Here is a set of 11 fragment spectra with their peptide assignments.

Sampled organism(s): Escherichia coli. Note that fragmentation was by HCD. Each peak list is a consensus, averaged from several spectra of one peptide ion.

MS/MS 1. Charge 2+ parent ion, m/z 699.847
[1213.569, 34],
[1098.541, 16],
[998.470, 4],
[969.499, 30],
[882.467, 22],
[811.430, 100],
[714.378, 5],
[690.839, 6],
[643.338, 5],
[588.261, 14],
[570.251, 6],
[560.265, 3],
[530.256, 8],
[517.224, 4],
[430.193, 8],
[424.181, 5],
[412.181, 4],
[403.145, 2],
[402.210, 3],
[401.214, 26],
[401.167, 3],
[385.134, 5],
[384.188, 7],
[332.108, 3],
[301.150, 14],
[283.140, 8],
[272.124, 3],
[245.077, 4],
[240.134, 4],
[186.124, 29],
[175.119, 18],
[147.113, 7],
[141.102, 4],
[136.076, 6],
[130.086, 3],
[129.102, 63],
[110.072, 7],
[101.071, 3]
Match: GKDESAPALEPER
Certainty: confident
Could also be: none
PTMs: none
Formula: C58H95N17O23
Protein: Uncharacterized protein YehS (yehS, P33355)
Peak assignments: 811.430 y7, 1213.569 y11, 969.499 y9, 186.124 b2, 401.214 y3, 882.467 y8, 175.119 y1, 1098.541 y10, 588.261 b6, 301.150 b3, 283.140 b3-18, 430.193 b4, 530.256 y4, 384.188 y3-17, 570.251 b6-18, 690.839 precursor-18(2+), 714.378 y6, 643.338 y5, 412.181 b4-18, 998.470 b10, 245.077 internal-DE, 240.134 internal-APA, 517.224 b5, 560.265 a6, 332.108 internal-DES, 403.145 internal-DESA

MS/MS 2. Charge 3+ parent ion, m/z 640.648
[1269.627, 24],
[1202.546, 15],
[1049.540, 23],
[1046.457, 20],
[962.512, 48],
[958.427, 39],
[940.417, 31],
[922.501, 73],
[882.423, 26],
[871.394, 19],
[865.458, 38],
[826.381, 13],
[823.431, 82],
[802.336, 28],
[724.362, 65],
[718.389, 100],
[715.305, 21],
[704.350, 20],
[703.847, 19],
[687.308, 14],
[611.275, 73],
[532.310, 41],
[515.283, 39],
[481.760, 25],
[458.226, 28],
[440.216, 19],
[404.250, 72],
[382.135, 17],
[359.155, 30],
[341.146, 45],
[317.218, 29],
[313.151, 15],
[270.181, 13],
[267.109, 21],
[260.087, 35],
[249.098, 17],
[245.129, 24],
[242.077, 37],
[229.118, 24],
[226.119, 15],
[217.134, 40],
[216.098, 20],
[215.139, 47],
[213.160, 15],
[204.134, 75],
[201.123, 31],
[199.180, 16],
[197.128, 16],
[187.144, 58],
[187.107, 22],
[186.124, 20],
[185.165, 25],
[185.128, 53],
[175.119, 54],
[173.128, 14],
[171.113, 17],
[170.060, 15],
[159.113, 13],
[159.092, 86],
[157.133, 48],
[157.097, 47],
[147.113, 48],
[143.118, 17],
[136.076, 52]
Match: GVIDEHGYSPFWQSLGK
Certainty: confident
Could also be: none
PTMs: none
Formula: C89H126N22O26
Protein: Arginine N-succinyltransferase (astA, P0AE37)
Peak assignments: 718.389 y6, 159.092 immonium W, 204.134 y2, 404.250 y4, 136.076 immonium Y, 147.113 y1, 962.512 y8, 157.097 b2, 532.310 y5, 217.134 internal-PF-28, 515.283 y5-17, 958.427 b9, 865.458 y7, 940.417 b9-18, 201.123 internal-SL, 317.218 y3, 882.423 y15(2+), 481.760 y8(2+), 185.165 internal-VI-28, 1269.627 y11, 229.118 internal-ID, 245.129 internal-PF, 1049.540 y9, 187.107 y2-17, 267.109 internal-EH, 704.350 y12(2+)+i, 216.098 internal-QS, 186.124 y2-18, 871.394 b8, 703.847 y12(2+), 249.098 internal-EH-18, 171.113 internal-LG, 143.118 internal-LG-28, 382.135 internal-DEH, 213.160 internal-VI, 1202.546 b11, 173.128 internal-SL-28, 270.181 b3, 159.113 y3(2+)

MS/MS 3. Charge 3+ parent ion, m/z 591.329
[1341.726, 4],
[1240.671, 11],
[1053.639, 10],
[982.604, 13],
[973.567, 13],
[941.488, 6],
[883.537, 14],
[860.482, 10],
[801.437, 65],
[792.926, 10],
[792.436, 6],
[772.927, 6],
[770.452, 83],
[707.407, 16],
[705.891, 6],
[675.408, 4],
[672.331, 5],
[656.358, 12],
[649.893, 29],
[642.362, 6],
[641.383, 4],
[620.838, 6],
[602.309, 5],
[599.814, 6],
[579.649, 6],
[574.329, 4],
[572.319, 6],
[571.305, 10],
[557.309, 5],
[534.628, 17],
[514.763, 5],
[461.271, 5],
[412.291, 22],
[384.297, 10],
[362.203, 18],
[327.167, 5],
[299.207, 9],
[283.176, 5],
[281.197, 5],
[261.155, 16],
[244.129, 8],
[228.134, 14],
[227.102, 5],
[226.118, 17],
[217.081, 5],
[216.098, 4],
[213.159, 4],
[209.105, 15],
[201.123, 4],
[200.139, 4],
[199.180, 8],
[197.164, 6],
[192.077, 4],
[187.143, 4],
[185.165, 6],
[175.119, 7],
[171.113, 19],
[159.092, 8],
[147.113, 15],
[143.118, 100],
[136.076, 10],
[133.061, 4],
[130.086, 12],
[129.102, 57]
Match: GIGMDKRPEITLVTNK
Certainty: confident
Could also be: none
PTMs: none
Formula: C76H134N22O24S
Protein: Cell division protein FtsZ (ftsZ, P0A9A6)
Peak assignments: 143.118 a2, 801.437 y14(2+), 129.102 y1-18, 649.893 y11(2+), 171.113 b2, 362.203 y3, 534.628 y14(3+), 707.407 y12(2+), 261.155 y2, 147.113 y1, 228.134 b3, 656.358 b12(2+), 130.086 y1-17, 792.926 y14-17(2+), 244.129 y2-17, 185.165 internal-LV-28, 705.891 b13(2+), 599.814 b11(2+), 772.927 y13(2+), 792.436 y14-18(2+), 572.319 y15(3+), 461.271 y4, 227.102 internal-PE, 201.123 internal-VT, 213.159 internal-LV, 675.408 y6, 200.139 a3, 216.098 internal-TN, 641.383 y11-17(2+)

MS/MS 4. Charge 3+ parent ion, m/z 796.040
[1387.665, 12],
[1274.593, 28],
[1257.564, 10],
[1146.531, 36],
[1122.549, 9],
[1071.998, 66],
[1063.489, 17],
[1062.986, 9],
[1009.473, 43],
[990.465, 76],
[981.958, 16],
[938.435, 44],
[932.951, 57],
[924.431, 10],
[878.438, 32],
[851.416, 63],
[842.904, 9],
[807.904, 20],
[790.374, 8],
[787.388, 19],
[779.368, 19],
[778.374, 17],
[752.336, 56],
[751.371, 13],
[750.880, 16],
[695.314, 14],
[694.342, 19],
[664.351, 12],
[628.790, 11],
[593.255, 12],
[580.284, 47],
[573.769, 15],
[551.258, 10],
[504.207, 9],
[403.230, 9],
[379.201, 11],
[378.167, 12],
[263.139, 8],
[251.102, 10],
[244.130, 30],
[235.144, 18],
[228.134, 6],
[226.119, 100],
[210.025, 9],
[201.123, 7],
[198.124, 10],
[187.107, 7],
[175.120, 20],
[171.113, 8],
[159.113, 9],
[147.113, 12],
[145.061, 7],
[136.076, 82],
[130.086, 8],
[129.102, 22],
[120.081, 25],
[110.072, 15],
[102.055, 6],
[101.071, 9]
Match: GSVYDYSNLIQHASVGN[Deamidated]NQYR
Certainty: fairly confident
Could also be: none
PTMs: deamidation on N17
Formula: C103H152N30O36
Peak assignments: 226.119 b3-18, 136.076 immonium Y, 990.465 y17(2+), 1071.998 y18(2+), 932.951 y16(2+), 752.336 y6, 580.284 y4, 938.435 y8, 1009.473 y9, 1146.531 y10, 244.130 b3, 1274.593 y11, 175.120 y1, 807.904 y14(2+), 694.342 y12(2+), 235.144 internal-VY-28, 1063.489 y18-17(2+), 750.880 y13(2+), 981.958 y17-17(2+), 110.072 immonium H, 573.769 y10(2+), 695.314 y5, 751.371 y13(2+)+i, 1387.665 y12, 378.167 internal-VYD, 628.790 y11-18(2+), 251.102 internal-YS, 924.431 y16-17(2+), 1257.564 y11-17, 159.113 internal-SV-28, 101.071 immonium Q, 504.207 b5-18, 842.904 y15-17(2+), 1062.986 y18-18(2+), 263.139 internal-VY, 145.061 b2, 187.107 internal-SV, 228.134 internal-NL

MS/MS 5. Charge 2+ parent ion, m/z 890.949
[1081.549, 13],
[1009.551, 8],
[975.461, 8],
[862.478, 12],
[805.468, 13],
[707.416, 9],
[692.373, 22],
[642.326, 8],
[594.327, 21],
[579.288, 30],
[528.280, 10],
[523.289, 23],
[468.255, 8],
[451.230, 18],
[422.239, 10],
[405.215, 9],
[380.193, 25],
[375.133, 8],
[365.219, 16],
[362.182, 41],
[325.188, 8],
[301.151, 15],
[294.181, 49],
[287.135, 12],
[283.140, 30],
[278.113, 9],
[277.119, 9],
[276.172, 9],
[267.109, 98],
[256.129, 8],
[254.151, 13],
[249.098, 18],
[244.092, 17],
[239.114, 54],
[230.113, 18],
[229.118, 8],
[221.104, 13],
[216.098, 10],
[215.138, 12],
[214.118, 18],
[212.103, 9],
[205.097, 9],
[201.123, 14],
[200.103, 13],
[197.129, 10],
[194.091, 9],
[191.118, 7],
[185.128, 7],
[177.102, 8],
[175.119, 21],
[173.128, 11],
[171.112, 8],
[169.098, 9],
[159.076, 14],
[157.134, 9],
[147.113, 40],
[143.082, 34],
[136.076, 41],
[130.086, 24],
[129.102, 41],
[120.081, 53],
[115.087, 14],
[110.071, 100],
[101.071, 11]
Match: HELAQLLGFEN[Deamidated]YAFK
Certainty: confident
Could also be: none
PTMs: deamidation on N11
Formula: C84H121N19O24
Protein: Oligopeptidase A (prlC, P27298)
Peak assignments: 110.071 immonium H, 267.109 b2, 239.114 a2, 120.081 immonium F, 294.181 y2, 136.076 immonium Y, 129.102 y1-18, 362.182 b3-18, 147.113 y1, 579.288 b5, 380.193 b3, 130.086 y1-17, 692.373 b6, 249.098 b2-18, 451.230 b4, 365.219 y3, 200.103 internal-AQ, 862.478 b8, 101.071 immonium Q, 528.280 y4, 276.172 y2-18, 277.119 internal-FE, 205.097 internal-GF, 157.134 internal-LA-28, 171.112 internal-LG, 1009.551 b9, 177.102 internal-GF-28, 185.128 internal-LA

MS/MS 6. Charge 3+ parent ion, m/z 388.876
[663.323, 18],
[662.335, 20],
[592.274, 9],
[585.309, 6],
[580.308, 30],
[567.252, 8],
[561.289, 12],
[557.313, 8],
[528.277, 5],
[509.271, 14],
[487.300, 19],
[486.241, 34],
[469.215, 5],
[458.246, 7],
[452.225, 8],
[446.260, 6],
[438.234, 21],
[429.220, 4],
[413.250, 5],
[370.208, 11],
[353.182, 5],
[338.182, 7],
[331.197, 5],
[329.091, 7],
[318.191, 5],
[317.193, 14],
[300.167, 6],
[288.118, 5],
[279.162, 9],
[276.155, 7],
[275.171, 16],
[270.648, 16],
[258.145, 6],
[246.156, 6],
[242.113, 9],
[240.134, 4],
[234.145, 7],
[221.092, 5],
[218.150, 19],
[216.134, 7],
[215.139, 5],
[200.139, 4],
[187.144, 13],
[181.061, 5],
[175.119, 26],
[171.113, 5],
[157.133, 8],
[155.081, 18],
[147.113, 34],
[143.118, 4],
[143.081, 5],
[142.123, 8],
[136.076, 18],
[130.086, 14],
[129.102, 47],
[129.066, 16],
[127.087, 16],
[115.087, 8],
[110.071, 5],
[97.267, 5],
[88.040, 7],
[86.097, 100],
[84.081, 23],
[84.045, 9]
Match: GRSQGVAAYGAK
Certainty: confident
Could also be: none
PTMs: none
Formula: C49H81N17O16
Protein: NADH-quinone oxidoreductase subunit C/D (nuoC, P33599)
Peak assignments: 129.102 y1-18, 147.113 y1, 486.241 b5, 580.308 y6, 84.081 immonium K-17, 438.234 y4, 218.150 y2, 136.076 immonium Y, 275.171 y3, 130.086 y1-17, 509.271 y5, 84.045 immonium Q-17, 557.313 a6, 458.246 a5, 585.309 b6, 258.145 y3-17, 469.215 b5-17, 429.220 b4, 200.139 y2-18

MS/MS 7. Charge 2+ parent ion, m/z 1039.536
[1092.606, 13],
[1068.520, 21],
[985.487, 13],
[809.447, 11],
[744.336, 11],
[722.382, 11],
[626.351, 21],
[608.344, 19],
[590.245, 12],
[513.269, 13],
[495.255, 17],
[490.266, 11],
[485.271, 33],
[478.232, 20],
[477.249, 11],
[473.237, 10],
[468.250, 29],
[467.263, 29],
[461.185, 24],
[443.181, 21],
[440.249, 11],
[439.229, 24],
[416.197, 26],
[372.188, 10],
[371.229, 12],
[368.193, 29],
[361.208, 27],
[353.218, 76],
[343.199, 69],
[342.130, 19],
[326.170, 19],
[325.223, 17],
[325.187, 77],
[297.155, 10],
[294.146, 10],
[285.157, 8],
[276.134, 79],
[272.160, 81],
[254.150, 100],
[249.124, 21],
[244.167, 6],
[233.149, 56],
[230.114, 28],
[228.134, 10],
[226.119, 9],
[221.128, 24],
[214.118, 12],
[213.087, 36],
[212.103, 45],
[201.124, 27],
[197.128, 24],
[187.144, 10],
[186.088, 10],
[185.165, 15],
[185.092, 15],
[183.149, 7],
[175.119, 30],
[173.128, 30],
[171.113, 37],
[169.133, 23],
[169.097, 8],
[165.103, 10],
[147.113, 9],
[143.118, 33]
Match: GITVNPVQSTITEETFQTL
Certainty: fairly confident
Could also be: none
PTMs: none
Formula: C91H148N22O33
Protein: Glycine betaine/proline betaine-binding periplasmic protein (proX, P0AFM2)
Peak assignments: 254.150 b3-18, 272.160 b3, 325.187 internal-PVQ, 353.218 b4-18, 343.199 y3-18, 233.149 y2, 171.113 b2, 143.118 a2, 485.271 b5, 467.263 b5-18, 361.208 y3, 439.229 internal-NPVQ, 461.185 internal-TEET, 626.351 internal-PVQSTI, 478.232 internal-TFQT, 1092.606 b11-18, 513.269 internal-PVQST, 371.229 b4, 490.266 y4-18, 809.447 b8, 244.167 a3

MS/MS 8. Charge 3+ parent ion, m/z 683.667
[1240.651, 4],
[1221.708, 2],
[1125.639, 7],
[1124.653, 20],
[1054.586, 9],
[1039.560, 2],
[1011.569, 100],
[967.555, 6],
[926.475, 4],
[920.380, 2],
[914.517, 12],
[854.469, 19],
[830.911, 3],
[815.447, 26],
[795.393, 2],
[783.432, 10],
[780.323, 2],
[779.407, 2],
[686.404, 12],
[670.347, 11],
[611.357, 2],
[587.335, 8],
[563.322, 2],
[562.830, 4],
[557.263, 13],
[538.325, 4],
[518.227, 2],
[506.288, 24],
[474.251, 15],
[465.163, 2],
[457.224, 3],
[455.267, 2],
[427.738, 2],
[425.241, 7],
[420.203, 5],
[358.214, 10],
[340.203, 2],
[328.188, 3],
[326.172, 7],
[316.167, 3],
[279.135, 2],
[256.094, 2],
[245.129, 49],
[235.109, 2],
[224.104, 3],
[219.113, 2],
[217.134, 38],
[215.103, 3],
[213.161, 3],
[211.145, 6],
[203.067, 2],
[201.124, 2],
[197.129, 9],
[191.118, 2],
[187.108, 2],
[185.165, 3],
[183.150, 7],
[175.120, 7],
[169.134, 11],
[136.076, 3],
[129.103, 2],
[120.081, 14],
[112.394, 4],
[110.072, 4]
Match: GSPFASDFDASIALLHNMR
Certainty: confident
Could also be: none
PTMs: none
Formula: C90H137N25O28S
Peak assignments: 854.469 y7, 120.081 immonium F, 557.263 y4, 670.347 y5, 783.432 y6, 1054.586 y9, 175.120 y1, 967.555 y8, 420.203 y3, 1240.651 y11, 110.072 immonium H, 316.167 internal-PFA, 830.911 y15(2+), 224.104 b3-18, 795.393 y14(2+), 279.135 y4(2+), 465.163 internal-SDFD, 518.227 internal-PFASD, 427.738 y7(2+)

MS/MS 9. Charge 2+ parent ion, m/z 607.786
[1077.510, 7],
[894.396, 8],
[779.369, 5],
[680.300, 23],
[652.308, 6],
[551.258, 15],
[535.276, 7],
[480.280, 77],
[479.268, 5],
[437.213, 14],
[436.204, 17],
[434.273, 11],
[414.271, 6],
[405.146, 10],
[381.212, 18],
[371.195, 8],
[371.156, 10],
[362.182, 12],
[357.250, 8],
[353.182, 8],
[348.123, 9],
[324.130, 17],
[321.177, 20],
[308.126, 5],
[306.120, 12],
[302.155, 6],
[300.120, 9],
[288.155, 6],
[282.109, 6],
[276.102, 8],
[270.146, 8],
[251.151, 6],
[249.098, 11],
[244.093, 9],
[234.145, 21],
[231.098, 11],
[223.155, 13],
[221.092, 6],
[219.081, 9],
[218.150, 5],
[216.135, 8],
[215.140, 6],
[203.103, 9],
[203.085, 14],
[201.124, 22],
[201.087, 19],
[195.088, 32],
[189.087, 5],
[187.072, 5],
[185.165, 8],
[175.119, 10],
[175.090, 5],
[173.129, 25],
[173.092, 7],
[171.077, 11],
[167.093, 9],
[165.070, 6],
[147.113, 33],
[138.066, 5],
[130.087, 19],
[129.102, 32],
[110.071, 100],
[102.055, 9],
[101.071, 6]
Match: HGELNEVDSSK
Certainty: confident
Could also be: none
PTMs: none
Formula: C49H79N15O21
Protein: Formate dehydrogenase-O major subunit (fdoG, P32176)
Peak assignments: 110.071 immonium H, 147.113 y1, 129.102 y1-18, 195.088 b2, 680.300 b6, 234.145 y2, 321.177 y3, 130.087 y1-17, 436.204 y4, 324.130 b3, 551.258 b5, 437.213 b4, 306.120 b3-18, 102.055 immonium E, 244.093 internal-NE, 167.093 a2, 894.396 b8, 216.135 y2-18, 1077.510 y10, 535.276 y5, 652.308 a6, 779.369 b7, 187.072 internal-GE

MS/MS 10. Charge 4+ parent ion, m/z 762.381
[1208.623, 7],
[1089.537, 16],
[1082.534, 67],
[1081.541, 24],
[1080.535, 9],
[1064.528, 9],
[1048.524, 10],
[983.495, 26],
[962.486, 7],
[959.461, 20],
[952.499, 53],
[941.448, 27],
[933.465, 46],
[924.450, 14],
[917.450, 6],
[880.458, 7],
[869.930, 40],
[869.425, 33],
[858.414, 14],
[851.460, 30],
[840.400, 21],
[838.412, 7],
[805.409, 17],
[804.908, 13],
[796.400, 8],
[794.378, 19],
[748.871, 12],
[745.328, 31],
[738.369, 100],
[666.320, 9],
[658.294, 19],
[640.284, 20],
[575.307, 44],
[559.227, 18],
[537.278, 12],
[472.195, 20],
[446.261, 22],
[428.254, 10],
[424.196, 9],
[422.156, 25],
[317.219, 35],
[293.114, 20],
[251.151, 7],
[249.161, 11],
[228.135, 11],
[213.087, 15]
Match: GNYHSVSITIN[Deamidated]ATHIEQVETLYEELGK
Certainty: confident
Could also be: none
PTMs: deamidation on N11
Formula: C134H208N34O47
Protein: UPF0250 protein YbeD (ybeD, P0A8J4)
Peak assignments: 738.369 y6, 952.499 y8, 575.307 y5, 869.930 b16(2+), 317.219 y3, 745.328 b7, 851.460 y7, 941.448 b9-18, 983.495 b18(2+), 422.156 internal-YEE, 1081.541 y9, 446.261 y4, 840.400 b8-18, 293.114 internal-YE, 472.195 b4, 640.284 b6-18, 959.461 b9, 658.294 b6, 559.227 b5, 805.409 b15(2+), 1089.537 b20-18(2+), 858.414 b8, 537.278 b15(3+), 748.871 b14(2+), 228.135 internal-QV, 428.254 y4-18, 1064.528 y9-17, 796.400 b15-18(2+), 251.151 internal-HI

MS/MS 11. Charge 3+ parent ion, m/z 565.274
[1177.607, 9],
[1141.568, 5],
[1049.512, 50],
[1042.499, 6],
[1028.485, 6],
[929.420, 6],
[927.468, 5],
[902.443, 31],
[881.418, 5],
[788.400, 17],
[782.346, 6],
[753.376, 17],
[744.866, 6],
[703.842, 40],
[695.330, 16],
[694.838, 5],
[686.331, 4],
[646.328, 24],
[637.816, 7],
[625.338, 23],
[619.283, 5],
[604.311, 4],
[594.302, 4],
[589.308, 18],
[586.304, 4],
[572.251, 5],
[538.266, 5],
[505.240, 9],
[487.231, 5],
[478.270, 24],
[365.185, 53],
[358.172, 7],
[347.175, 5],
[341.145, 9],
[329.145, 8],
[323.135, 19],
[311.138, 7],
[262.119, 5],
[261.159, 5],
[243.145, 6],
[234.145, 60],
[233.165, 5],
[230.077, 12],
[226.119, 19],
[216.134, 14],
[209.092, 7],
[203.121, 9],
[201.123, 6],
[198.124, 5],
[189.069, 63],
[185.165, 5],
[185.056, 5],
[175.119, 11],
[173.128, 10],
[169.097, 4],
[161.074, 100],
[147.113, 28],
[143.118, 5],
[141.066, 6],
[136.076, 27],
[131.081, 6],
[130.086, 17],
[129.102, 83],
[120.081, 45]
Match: GMVN[Deamidated]NKFNYFIMSK
Certainty: fairly confident
Could also be: GMVNN[Deamidated]KFNYFIMSK, doubtful
The site of the modification is ambiguous.
PTMs: deamidation on N4
Formula: C77H116N18O21S2
Protein: Phosphoribosylaminoimidazole-succinocarboxamide synthase (purC, P0A7D7)
Peak assignments, assuming the first: 161.074 a2, 129.102 y1-18, 189.069 b2, 234.145 y2, 365.185 y3, 1049.512 y8, 120.081 immonium F, 703.842 y11(2+), 902.443 y7, 147.113 y1, 136.076 immonium Y, 478.270 y4, 646.328 y10(2+), 625.338 y5, 589.308 y9(2+), 753.376 y12(2+), 788.400 y6, 130.086 y1-17, 695.330 y11-17(2+), 216.134 y2-18, 230.077 internal-N[Deamidated]N, 505.240 internal-N[Deamidated]NKF, 1177.607 y9, 329.145 internal-VN[Deamidated]N, 637.816 y10-17(2+), 311.138 internal-YF, 358.172 internal-N[Deamidated]NK, 243.145 internal-NK, 744.866 y12-17(2+), 538.266 internal-NYFI, 261.159 internal-FI, 262.119 internal-FN, 233.165 internal-FI-28, 694.838 y11-18(2+), 572.251 internal-FNYF, 347.175 y3-18